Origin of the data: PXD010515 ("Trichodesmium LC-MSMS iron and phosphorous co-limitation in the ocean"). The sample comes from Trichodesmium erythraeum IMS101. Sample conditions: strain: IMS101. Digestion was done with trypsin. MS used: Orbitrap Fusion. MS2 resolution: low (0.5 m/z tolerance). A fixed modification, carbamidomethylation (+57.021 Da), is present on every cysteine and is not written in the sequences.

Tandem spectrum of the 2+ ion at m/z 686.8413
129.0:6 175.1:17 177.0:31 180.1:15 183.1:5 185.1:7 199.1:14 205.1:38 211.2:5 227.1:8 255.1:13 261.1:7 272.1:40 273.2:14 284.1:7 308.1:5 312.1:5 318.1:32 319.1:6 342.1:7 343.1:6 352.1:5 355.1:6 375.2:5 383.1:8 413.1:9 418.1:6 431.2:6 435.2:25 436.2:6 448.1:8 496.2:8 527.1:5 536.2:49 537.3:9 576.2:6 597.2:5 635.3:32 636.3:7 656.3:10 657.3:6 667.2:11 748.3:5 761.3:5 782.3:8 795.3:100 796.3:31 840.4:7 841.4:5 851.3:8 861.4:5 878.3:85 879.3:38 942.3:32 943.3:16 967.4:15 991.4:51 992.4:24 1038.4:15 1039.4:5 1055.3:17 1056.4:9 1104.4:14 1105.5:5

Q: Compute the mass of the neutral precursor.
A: First m/z − 1.00728, then × 2: 1371.668 Da.

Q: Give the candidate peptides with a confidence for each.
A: GFLLM[Oxidation]CVTYPR
How sure: 99%

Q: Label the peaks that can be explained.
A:
175.1  y1
177.0  a2
205.1  b2
255.1  y2-NH3
272.1  y2
318.1  b3
413.1  b4-H2O
418.1  y3-NH3
431.2  b4
435.2  y3
436.2  y3 iso1
536.2  y4
537.3  y4 iso1
635.3  y5
636.3  y5 iso1
795.3  y6
796.3  y6 iso1
942.3  y7
943.3  y7 iso1
1038.4  y8-NH3
1039.4  y8-NH3 iso1
1055.3  y8
1056.4  y8 iso1